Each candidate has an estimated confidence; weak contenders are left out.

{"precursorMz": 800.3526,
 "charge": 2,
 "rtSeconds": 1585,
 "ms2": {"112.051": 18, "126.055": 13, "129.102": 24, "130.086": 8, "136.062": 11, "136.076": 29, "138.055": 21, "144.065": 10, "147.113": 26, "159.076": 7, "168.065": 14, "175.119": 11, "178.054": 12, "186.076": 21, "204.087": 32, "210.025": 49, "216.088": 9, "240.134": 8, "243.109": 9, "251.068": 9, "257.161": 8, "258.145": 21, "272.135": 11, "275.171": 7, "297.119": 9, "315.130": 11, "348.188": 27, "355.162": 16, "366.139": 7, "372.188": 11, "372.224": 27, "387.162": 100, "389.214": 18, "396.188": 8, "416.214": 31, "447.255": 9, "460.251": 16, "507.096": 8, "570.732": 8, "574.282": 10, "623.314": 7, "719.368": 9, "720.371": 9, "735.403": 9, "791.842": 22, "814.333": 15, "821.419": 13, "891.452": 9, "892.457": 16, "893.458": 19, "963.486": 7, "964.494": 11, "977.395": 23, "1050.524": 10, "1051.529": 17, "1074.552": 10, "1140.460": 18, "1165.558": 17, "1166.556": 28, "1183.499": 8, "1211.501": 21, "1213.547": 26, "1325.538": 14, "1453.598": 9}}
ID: RDDPSNEYYANQK, firm, 99%
PTMs: none
Theoretical neutral mass: 1598.6961 Da
Explained intensity: 43%
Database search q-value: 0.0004
Protein: Histidine kinase/HSP90-like ATPase domain-containing protein (PLOB_00026159, A0ABN8NRC1)
Position in protein: 748-760
Precursor neutral mass: 1598.691 Da
Order not shown by the fragments: R1-D2, P4-E7
What each peak is: [(129.102, "y1-H2O"), (130.086, "y1-NH3"), (136.076, "immonium Y"), (147.113, "y1"), (257.161, "y2-H2O"), (258.145, "y2-NH3"), (272.135, "b2"), (275.171, "y2"), (372.188, "y3-NH3"), (387.162, "b3"), (389.214, "y3"), (460.251, "y4"), (570.732, "b9++"), (623.314, "y5"), (791.842, "p-NH3++"), (814.333, "b7"), (977.395, "b8"), (1140.460, "b9"), (1183.499, "a10"), (1211.501, "b10"), (1213.547, "y10"), (1325.538, "b11"), (1453.598, "b12")]

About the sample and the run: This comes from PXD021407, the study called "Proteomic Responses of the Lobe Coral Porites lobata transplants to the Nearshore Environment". The material is from Porites lobata. Sample conditions: material: coral fragment; extract: host S9 post-mitochondrial protein fraction, tryptic digest. Proteolysis was carried out with trypsin. Fragmentation: HCD; instrument: Q Exactive.